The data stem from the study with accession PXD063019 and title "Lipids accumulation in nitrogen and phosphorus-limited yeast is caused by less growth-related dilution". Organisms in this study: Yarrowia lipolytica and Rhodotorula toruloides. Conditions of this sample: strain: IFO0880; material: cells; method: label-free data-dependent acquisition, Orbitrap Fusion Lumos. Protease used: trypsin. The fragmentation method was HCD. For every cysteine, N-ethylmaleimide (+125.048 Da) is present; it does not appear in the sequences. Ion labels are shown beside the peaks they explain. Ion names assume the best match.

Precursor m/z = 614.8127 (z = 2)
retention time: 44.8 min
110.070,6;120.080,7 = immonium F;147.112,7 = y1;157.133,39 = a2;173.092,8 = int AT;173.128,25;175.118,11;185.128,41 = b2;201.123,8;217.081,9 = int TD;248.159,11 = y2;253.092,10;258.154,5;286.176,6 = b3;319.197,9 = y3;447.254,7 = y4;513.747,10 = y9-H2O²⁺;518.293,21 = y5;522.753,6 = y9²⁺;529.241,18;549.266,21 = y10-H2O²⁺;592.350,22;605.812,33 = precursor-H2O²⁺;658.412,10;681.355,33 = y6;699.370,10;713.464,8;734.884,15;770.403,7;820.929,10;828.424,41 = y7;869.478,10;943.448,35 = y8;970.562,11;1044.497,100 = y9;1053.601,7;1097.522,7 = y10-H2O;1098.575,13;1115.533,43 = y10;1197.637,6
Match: IATDFYAQATK, 99%
PTMs: none
Precursor error: -2.2 ppm
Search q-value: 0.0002
Observed mass: 1227.611 Da